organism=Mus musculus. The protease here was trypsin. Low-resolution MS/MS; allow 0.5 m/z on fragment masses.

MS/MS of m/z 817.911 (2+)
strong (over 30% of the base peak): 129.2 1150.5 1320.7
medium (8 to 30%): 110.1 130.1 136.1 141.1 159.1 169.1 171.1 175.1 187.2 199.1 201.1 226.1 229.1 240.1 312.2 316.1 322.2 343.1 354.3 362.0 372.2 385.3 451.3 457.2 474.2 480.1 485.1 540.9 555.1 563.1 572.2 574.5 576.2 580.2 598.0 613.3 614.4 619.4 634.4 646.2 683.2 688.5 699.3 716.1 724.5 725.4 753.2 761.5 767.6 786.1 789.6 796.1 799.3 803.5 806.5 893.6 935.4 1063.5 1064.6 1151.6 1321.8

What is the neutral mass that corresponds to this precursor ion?
1633.807 Da; that is (m/z − 1.00728) times 2.

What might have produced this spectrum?
DAKGLSQEQLNEFR (prob. 99%)

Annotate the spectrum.
  175.1 y(1) +R
  322.2 y(2) +F
  451.3 y(3) +E
  806.5 y(6) +QLN
  935.4 y(7) +E
  1063.5 y(8) +Q
  1150.5 y(9) +S
  1320.7 y(11) +GL
  187.2 b(2) +DA
  372.2 b(4) +KG
  485.1 b(5) +L
  572.2 b(6) +S
  169.1 b(2)-H2O
  354.3 b(4)-H2O
  159.1 a(2)
  457.2 a(5)
  1064.6 y(8) M+1
  1151.6 y(9) M+1
  1321.8 y(11) M+1

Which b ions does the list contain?
b2, b4, b5 and b6.

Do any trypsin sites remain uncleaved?
The count is 1, after K3.